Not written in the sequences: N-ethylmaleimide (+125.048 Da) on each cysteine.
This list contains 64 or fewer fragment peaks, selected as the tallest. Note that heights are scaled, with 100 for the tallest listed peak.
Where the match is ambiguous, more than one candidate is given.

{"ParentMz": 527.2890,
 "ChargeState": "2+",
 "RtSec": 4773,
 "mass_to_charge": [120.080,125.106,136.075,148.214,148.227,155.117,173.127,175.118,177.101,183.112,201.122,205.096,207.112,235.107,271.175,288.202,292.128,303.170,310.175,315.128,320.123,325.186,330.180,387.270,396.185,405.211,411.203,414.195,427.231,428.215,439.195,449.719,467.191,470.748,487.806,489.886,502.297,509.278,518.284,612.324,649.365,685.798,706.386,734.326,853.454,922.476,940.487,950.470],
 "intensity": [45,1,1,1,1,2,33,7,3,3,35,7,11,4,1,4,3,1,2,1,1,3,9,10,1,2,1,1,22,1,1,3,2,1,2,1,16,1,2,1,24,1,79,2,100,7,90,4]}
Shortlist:
1. ISFGFDVLR - confident
Formula: C50H76N12O13 | Error: -1.9 ppm | Share of listed intensity explained: 94% | Bonds covered: 8 of 8 | Specificity: one end was not made by the enzyme | Residues whose order the peaks leave open: none
Annotated peaks: 853.454 y7; 940.487 y8; 706.386 y6; 120.080 immonium F; 201.122 b2; 173.127 a2; 649.365 y5; 427.231 y7^2; 502.297 y4; 207.112 SF-CO internal; 387.270 y3; 330.180 b3-H2O; 922.476 y8-H2O; 205.096 FG internal; 175.118 y1; 235.107 SF internal; 288.202 y2; 183.112 b2-H2O; 325.186 y5^2; 177.101 FG-CO internal; 292.128 SFG internal; 518.284 precursor-H2O^2; 467.191 FGFD internal; 405.211 b4; 271.175 y2-NH3; 320.123 GFD internal; 470.748 y8^2; 439.195 SFGF internal

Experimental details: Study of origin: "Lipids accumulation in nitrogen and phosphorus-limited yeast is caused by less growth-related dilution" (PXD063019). Species in the dataset: Yarrowia lipolytica and Rhodotorula toruloides. Recorded for this sample: strain: IFO0880; material: cells; method: label-free data-dependent acquisition, Orbitrap Fusion Lumos. The peptides result from digestion with trypsin. The spectra were recorded with HCD fragmentation.